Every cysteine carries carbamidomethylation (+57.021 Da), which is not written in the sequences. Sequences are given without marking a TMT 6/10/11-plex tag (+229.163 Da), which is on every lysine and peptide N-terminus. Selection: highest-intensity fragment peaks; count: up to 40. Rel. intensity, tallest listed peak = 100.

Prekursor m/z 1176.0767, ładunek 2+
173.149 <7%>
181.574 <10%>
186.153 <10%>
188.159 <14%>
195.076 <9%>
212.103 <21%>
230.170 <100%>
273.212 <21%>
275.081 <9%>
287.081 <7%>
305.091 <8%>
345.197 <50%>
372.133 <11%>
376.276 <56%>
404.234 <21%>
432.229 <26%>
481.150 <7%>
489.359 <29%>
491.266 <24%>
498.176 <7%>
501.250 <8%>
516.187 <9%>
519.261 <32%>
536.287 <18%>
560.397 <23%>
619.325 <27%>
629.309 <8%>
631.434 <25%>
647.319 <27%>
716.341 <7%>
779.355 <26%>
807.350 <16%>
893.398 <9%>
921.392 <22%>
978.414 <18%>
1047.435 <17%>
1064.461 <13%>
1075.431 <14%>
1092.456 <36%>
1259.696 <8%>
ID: DSSQCNGNPNCGSIAALK - 99%
Mods: only the fixed ones
Theoretical neutral mass: 2350.1411 Da
Explained intensity: 84%
Protein match: BTB/POZ domain-containing protein 8 (Btbd8, D3YUB6)
Protein's organism: Mus musculus
Order taken from the database: P9-I14
Assigned peaks:
173.149 <7%> [unknown]
181.574 <10%> [unknown]
186.153 <10%> [unknown]
188.159 <14%> [unknown]
195.076 <9%> [unknown]
212.103 <21%> [internal NP]
230.170 <100%> [tag ion]
273.212 <21%> [unknown]
275.081 <9%> [internal CN]
287.081 <7%> [internal CGS-H2O]
305.091 <8%> [internal CGS]
345.197 <50%> [b1]
372.133 <11%> [internal PNC]
376.276 <56%> [y1]
404.234 <21%> [a2]
432.229 <26%> [b2]
481.150 <7%> [unknown]
489.359 <29%> [y2]
491.266 <24%> [a3]
498.176 <7%> [unknown]
501.250 <8%> [b3-H2O]
516.187 <9%> [internal PNCGS]
519.261 <32%> [b3]
536.287 <18%> [unknown]
560.397 <23%> [y3]
619.325 <27%> [a4]
629.309 <8%> [b4-H2O]
631.434 <25%> [y4]
647.319 <27%> [b4]
716.341 <7%> [unknown]
779.355 <26%> [a5]
807.350 <16%> [b5]
893.398 <9%> [a6]
921.392 <22%> [b6]
978.414 <18%> [b7]
1047.435 <17%> [unknown]
1064.461 <13%> [a8]
1075.431 <14%> [b8-NH3]
1092.456 <36%> [b8]
1259.696 <8%> [y10]

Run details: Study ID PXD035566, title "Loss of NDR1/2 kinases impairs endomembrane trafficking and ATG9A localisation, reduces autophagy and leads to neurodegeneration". Sample species: Mus musculus. Recorded for this sample: strain: C57BL/6J background; material: hippocampus; time: postnatal day 20; extract: total proteome (phospho-enrichment flow-through), high-pH reversed-phase fraction; tmt mix: 5 control and 5 Ndr1/2 double knockout hippocampi; fraction: high-pH fraction 4. Peptides were produced with trypsin as the protease. The fragmentation method was HCD, and the measurements were made on Orbitrap Eclipse.